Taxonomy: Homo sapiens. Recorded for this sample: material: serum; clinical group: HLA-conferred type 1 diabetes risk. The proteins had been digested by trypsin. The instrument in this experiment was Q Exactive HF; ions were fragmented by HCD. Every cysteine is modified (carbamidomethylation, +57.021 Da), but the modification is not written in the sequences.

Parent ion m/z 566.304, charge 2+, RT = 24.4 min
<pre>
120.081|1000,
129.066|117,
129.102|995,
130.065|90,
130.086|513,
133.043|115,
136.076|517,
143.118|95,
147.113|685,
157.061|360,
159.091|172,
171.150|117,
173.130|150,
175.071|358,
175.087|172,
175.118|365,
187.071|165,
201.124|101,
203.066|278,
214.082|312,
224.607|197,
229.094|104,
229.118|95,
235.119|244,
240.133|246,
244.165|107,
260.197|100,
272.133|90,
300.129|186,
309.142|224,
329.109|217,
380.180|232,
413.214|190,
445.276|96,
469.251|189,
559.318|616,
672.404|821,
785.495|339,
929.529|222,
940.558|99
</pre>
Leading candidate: SSGS(fo)LLNNAIK (55%) or S(fo)SGSLLNNAIK (15%) or SS(fo)GSLLNNAIK (15%) or (fo)-SSGSLLNNAIK (5%)
Measured neutral mass: 1130.593 Da
Fragment annotation for the first candidate:
147.11,y(1)
260.20,y(2)
445.28,y(4)
559.32,y(5)
672.40,y(6)
785.50,y(7)
175.07,b(2)
129.10,y(1)-H2O
130.09,y(1)-NH3
157.06,b(2)-H2O
214.08,b(3)-H2O
329.11,b(4)-H2O
300.13,internal NNA
413.21,internal LNNA